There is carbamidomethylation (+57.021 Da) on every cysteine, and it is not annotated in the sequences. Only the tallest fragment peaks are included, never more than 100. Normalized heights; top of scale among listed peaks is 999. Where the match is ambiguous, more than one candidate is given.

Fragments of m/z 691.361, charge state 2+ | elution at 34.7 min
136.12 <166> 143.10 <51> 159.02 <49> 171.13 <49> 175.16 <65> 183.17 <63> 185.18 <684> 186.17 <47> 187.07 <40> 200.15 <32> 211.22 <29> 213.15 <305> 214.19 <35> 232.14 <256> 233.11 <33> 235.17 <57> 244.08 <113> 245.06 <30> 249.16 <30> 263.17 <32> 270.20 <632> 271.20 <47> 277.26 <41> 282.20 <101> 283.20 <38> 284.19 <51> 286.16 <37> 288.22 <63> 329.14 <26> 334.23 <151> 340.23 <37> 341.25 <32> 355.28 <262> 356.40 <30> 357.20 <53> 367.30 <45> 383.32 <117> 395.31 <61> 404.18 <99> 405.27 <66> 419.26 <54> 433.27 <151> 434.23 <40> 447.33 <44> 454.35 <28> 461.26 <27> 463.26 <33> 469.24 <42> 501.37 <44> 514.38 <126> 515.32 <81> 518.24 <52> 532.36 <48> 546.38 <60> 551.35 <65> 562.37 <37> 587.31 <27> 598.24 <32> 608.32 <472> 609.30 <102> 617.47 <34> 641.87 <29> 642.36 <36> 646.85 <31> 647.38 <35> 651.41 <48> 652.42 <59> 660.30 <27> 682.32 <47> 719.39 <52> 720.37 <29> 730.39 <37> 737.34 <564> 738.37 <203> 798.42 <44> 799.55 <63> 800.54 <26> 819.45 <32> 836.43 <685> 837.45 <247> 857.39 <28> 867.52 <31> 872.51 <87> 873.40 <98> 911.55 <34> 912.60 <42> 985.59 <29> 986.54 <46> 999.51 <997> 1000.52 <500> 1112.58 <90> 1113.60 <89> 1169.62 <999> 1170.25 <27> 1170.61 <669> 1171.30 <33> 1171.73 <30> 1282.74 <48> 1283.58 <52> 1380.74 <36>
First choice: VIGLYVEGFGDGR
ID confidence: 99%
Monoisotopic mass: 1380.7038 Da; Matched intensity: 65%; Order not shown by the fragments: G10-D11
Labelled peaks: [(136.12, "immonium Y"), (175.16, "y1"), (185.18, "a2"), (213.15, "b2"), (232.14, "y2"), (270.20, "b3"), (355.28, "a4"), (383.32, "b4"), (404.18, "y4"), (546.38, "b5"), (551.35, "y5"), (608.32, "y6"), (609.30, "y6 iso1"), (617.47, "a6"), (641.87, "y12^2"), (719.39, "y7-18"), (737.34, "y7"), (738.37, "y7 iso1"), (819.45, "y8-17"), (836.43, "y8"), (837.45, "y8 iso1"), (999.51, "y9"), (1000.52, "y9 iso1"), (1112.58, "y10"), (1169.62, "y11"), (1282.74, "y12")]

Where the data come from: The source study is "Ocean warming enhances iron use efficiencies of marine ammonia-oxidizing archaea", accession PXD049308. Source species: Nitrosopumilus maritimus SCM1. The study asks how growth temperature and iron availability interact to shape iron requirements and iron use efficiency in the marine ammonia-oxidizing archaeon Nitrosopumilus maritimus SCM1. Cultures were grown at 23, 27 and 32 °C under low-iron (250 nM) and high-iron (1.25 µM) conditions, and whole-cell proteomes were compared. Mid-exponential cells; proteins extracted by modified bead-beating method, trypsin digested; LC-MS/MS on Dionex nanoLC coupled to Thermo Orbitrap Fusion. The sample: strain: SCM1; material: whole cells; medium: trace metal clean medium with 1 mM ammonia. The proteins had been digested by trypsin. Instrument: Orbitrap Fusion. Fragment m/z values are accurate only to about 0.5.